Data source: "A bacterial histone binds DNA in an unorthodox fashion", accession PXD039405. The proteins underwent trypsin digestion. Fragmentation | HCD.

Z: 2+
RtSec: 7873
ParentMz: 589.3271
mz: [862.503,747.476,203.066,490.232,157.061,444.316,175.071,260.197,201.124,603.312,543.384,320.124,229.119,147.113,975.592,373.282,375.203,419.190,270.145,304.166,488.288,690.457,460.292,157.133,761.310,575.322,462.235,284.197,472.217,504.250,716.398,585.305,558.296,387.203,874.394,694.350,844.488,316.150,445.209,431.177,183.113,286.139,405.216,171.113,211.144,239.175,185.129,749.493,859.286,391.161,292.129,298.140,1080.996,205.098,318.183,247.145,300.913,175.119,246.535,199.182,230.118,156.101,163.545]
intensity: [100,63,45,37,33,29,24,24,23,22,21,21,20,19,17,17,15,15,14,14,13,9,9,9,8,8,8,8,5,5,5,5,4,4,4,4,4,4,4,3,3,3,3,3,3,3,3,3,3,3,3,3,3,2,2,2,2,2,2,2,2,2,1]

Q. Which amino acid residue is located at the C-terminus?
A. Residue: lysine (K).

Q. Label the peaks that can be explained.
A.
| m/z | ion |
|---|---|
| 147.113 | y1 |
| 157.133 | internal AL-CO |
| 171.113 | internal VA |
| 175.071 | a2 |
| 185.129 | internal AL |
| 201.124 | internal DI-CO |
| 203.066 | b2 |
| 205.098 | internal GF |
| 229.119 | internal DI |
| 247.145 | internal FV |
| 260.197 | y2 |
| 284.197 | internal VAL |
| 286.139 | internal IDG |
| 298.140 | b3-H2O |
| 304.166 | internal GFV |
| 316.150 | b3 |
| 318.183 | internal FVA |
| 320.124 | internal DGF |
| 373.282 | y3 |
| 375.203 | internal GFVA |
| 419.190 | internal DGFV |
| 431.177 | b4 |
| 444.316 | y4 |
| 543.384 | y5 |
| 690.457 | y6 |
| 747.476 | y7 |
| 844.488 | y8-H2O |
| 862.503 | y8 |
| 975.592 | y9 |

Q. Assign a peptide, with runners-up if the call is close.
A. SDIDGFVALLK (99%)